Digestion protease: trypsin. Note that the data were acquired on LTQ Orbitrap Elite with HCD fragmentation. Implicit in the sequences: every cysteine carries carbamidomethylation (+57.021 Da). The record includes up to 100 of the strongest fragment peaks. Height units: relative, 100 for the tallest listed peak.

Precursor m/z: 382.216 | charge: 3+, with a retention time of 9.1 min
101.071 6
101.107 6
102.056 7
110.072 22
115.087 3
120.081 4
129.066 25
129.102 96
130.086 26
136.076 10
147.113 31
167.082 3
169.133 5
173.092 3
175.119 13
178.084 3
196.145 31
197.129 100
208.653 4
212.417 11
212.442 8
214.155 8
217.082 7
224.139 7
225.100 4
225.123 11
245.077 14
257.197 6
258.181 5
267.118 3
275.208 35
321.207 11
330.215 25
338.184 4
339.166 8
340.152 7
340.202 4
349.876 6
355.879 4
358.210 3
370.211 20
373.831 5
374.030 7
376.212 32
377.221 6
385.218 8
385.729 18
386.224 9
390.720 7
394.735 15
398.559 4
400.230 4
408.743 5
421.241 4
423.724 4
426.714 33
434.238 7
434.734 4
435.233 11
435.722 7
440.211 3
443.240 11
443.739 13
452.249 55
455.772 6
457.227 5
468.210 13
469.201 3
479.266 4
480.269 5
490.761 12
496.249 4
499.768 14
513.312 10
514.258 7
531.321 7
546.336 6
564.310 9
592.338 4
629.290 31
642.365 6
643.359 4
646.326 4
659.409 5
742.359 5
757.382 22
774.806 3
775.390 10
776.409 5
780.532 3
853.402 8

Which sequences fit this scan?
- QIDEIRDKK | 99%

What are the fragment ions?
101.071 [a1+]; 101.107 [immonium K]; 102.056 [immonium E]; 129.102 [y1-H2O+]; 130.086 [y1-NH3+]; 147.113 [y1+]; 214.155 [a2+]; 224.139 [b2-H2O+]; 225.123 [b2-NH3+]; 257.197 [y2-H2O+]; 258.181 [y2-NH3+]; 275.208 [y2+]; 321.207 [y5-H2O++]; 330.215 [y5++]; 339.166 [b3-H2O+]; 340.152 [b3-NH3+]; 376.212 [prec-H2O+++]; 385.218 [internal-IRD]; 385.729 [y6-H2O++]; 386.224 [y6-NH3++]; 394.735 [y6++]; 400.230 [internal-RDK]; 426.714 [b7-H2O++]; 435.722 [b7++]; 443.240 [y7-H2O++]; 443.739 [y7-NH3++]; 452.249 [y7++]; 468.210 [b4-H2O+]; 490.761 [b8-H2O++]; 499.768 [b8++]; 513.312 [internal-IRDK]; 546.336 [y4+]; 853.402 [b7-NH3+]

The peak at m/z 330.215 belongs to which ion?
At m/z 330.215 the ion is y5++, which denotes the last 5 residues (IRDKK), charge 2+.

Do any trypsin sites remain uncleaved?
2 missed: after R6 and K8.

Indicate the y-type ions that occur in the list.
y1, y2, y4, y5, y6 and y7.

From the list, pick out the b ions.
b7 and b8.